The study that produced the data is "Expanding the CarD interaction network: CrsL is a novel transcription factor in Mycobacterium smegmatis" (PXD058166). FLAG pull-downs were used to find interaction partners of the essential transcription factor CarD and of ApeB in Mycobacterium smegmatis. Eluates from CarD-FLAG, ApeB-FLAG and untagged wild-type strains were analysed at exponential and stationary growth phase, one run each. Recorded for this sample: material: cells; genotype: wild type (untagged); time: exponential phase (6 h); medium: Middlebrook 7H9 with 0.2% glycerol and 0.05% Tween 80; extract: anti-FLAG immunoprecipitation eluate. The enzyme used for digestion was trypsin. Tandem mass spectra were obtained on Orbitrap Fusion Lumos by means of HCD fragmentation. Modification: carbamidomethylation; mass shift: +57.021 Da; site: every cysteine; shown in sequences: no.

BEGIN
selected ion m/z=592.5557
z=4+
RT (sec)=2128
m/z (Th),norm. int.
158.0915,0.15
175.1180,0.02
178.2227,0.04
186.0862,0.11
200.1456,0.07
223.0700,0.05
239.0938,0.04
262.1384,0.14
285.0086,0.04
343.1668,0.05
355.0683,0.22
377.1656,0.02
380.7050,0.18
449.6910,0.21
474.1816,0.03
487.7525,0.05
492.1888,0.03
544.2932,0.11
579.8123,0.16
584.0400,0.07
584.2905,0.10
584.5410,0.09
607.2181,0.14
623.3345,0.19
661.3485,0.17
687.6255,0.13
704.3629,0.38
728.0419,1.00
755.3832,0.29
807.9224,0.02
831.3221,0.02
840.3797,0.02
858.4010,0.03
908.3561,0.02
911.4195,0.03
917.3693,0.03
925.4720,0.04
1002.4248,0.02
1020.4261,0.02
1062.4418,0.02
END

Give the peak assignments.
y1 +R: 175.12
y6²⁺: 380.71
y8²⁺ +VD: 487.75
y9²⁺ +L: 544.29
y10²⁺ +A: 579.81
y14²⁺: 807.92
y16³⁺ +PR: 623.33
y17³⁺ +N: 661.35
y18³⁺ +E: 704.36
y19³⁺ +A: 728.04
b2 +NA: 186.09
y7-NH3: 858.40
a2: 158.09

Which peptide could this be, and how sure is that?
* NAAENPRDLDIALVDAQETRR, very high, 99%

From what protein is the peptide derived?
DNA topoisomerase 1 (topA, A0R5D9), residues 145 to 165.